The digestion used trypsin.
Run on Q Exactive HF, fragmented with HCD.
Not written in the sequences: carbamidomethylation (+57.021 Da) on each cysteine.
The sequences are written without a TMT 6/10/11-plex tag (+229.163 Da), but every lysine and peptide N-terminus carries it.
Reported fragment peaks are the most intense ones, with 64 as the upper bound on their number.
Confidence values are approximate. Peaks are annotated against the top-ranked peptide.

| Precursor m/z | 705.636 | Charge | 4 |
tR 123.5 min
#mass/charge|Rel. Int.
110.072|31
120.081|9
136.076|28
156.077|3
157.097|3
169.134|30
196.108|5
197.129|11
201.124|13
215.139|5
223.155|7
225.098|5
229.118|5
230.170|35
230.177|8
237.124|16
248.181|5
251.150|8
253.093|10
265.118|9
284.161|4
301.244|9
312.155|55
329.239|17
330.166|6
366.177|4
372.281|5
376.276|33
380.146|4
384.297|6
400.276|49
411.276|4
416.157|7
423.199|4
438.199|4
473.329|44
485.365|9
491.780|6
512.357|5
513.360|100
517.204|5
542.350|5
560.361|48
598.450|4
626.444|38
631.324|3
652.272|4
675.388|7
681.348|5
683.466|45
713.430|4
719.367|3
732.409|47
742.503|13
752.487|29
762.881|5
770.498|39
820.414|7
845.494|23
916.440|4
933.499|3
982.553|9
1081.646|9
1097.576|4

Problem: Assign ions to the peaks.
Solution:
y1 +K 376.276
y2 +P 473.329
y3 +S 560.361
y4 +D 675.388
y5 +G 732.409
y6 +L 845.494
y7 +H 982.553
y7 2+ 491.780
y8 +D 1097.576
y10 2+ +TY 681.348
y11 2+ +Y 762.881
b1 +V 329.239
b2 +A 400.276
b3 +L 513.360
b4 +I 626.444
b5 +G 683.466
b6 +S 770.498
b9 +PVD 1081.646
y3-H2O 542.350
b6-H2O 752.487
a1 301.244
a2 372.281
a3 485.365
a4 598.450
a6 742.503
internal-PV-CO 169.134
internal-PV 197.129
internal-DL-CO 201.124
internal-LT 215.139
internal-HL-CO 223.155
internal-DH-CO 225.098
internal-DL 229.118
internal-TY-CO 237.124
internal-HL 251.150
internal-DH 253.093
internal-TY 265.118
internal-SPV 284.161
internal-PVD 312.155
internal-DLT 330.166
internal-DHL 366.177
internal-TYD 380.146
internal-YDH 416.157
internal-DHLG 423.199
internal-TYDH 517.204
imm H 110.072
imm Y 136.076
tag ion 230.170

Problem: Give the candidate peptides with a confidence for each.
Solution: VALIGSPVDLTYTYDHLGDSPK (prob. 99%)

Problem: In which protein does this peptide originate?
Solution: NADH-ubiquinone oxidoreductase 75 kDa subunit, mitochondrial (NDUFS1, P28331), residues 429 to 450.

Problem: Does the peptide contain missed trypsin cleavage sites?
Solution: None were missed.

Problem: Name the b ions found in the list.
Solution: b1, b2, b3, b4, b5, b6 and b9.